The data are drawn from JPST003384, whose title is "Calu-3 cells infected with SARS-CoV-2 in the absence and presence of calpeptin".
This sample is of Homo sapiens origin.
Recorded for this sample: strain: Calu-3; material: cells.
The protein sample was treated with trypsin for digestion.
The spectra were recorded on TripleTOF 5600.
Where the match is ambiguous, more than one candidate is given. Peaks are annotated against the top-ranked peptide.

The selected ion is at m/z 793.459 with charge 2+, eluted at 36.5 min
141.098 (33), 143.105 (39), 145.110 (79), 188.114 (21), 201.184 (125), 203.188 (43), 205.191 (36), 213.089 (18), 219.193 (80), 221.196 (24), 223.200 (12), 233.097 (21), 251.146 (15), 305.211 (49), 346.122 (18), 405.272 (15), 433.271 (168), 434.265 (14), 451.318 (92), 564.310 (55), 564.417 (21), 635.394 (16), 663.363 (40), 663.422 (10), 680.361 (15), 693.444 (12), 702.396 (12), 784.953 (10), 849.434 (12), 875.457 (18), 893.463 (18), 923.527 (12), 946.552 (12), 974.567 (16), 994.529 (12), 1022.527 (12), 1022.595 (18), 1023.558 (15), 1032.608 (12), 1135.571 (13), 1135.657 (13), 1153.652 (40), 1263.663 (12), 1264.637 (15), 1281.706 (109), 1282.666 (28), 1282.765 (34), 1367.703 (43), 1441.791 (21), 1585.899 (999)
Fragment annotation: 451.318 -> y1 +K[+304.2054], 693.444 -> y3 +EL, 923.527 -> y5 +ET, 1022.595 -> y6 +V, 1153.652 -> y7 +M, 433.271 -> b1 +[+304.2054]-Q, 564.310 -> b2 +M, 893.463 -> b5 +VET, 1022.527 -> b6 +E, 875.457 -> b5-H2O, 405.272 -> a1, 635.394 -> a3, 784.953 -> precursor-NH3²⁺, 1585.899 -> precursor, 305.211 -> tag ion
Top candidate: [+304.2054]-QMVETELK[+304.2054]
Match confidence: 0.99
Backbone bonds with an ion: 6 of 7 | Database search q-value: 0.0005 | Protein match: 14-3-3 protein epsilon (YWHAE, P62258) | Residues: 87-94 | Precursor neutral mass: 1584.903 Da | Order not shown by the fragments: E4-T5